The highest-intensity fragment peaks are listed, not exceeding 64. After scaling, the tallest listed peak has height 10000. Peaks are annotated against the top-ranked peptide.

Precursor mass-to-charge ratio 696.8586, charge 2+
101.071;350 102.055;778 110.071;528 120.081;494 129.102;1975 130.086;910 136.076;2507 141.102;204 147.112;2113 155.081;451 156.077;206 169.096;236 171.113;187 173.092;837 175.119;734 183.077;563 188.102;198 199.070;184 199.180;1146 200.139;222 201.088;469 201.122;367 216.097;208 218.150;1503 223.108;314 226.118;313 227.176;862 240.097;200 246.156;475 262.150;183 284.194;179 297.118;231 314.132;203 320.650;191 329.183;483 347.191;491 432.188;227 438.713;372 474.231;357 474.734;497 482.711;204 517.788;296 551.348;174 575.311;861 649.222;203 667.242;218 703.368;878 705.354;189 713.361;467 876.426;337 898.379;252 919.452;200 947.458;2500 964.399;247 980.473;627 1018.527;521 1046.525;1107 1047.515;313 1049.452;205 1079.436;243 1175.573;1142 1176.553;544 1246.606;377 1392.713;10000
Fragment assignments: 147.112 y1 +K | 218.150 y2 +A | 347.191 y3 +E | 713.361 b7 | 876.426 b8 +Y | 438.713 b8 2+ | 947.458 b9 +A | 474.231 b9 2+ | 1046.525 b10 +V | 1175.573 b11 +E | 1246.606 b12 +A | 129.102 y1-H2O | 130.086 y1-NH3 | 200.139 y2-H2O | 201.122 y2-NH3 | 329.183 y3-H2O | 1018.527 a10 | 1392.713 prec | 102.055 immonium E | 136.076 immonium Y
Sequence: VRGEAEAYAVEAK
Assignment confidence: 0.99
Molecular formula: C60H97N17O21
Precursor mass error: -1.3 ppm
Matched intensity: 63%
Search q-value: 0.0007
Protein's organism: Danio rerio
Precursor neutral mass: 1391.703 Da
Residues whose order the peaks leave open: V1-A7

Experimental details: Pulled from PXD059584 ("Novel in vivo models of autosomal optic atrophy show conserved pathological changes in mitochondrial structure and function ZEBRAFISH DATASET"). Species: Danio rerio. The sample: material: larval heads. Proteolysis: trypsin. The data come from Q Exactive. Charge deconvolution was applied to those fragments whose charge was readable.